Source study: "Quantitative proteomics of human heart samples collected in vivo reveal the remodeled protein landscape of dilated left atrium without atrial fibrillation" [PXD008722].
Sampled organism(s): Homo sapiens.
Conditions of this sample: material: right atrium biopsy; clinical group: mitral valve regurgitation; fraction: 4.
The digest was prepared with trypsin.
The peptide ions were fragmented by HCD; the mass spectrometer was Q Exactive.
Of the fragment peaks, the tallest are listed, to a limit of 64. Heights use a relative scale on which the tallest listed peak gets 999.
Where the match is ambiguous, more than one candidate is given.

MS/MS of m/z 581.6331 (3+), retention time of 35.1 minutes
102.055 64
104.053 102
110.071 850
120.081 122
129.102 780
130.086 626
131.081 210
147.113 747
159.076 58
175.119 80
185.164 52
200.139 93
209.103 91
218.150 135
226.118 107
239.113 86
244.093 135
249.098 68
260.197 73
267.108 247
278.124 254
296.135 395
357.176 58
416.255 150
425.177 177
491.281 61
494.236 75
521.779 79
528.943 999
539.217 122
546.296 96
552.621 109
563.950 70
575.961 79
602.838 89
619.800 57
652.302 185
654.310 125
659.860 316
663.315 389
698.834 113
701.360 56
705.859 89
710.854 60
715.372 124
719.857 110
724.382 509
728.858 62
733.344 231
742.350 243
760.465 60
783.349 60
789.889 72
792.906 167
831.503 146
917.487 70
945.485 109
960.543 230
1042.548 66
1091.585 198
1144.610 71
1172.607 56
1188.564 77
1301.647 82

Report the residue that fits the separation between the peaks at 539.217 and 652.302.
They sit 113.085 apart, and that matches leucine or isoleucine (L/I) (residue mass 113.084).

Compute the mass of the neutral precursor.
Multiplying (m/z − 1.00728) by 3 gives a neutral mass of 1741.877 Da.

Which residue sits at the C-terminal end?
Lysine, written K.

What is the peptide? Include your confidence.
SAHENLMEAIRGSSIK, 99%

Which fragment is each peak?
102.06: Imm-E
104.05: Imm-M
110.07: Imm-H
129.10: y1-H2O
130.09: y1-NH3
131.08: a2
147.11: y1
159.08: b2
209.10: int(AH)
239.11: int(HE-CO)
244.09: int(EN)
249.10: int(HE-H2O)
260.20: y2
267.11: int(HE)
278.12: b3-H2O
296.14: b3
357.18: int(ENL)
416.26: y8++
425.18: b4
491.28: y5
494.24: int(HENL)
528.94: y14+++
539.22: b5
546.30: y10++
552.62: y15+++
575.96: p-NH3+++
602.84: y11++
652.30: b6
659.86: y12++
698.83: b13++
715.37: y13-H2O++
724.38: y13++
733.34: b14-H2O++
742.35: b14++
760.47: y7
783.35: b7
789.89: b15-H2O++
792.91: y14++
831.50: y8
960.54: y9
1091.59: y10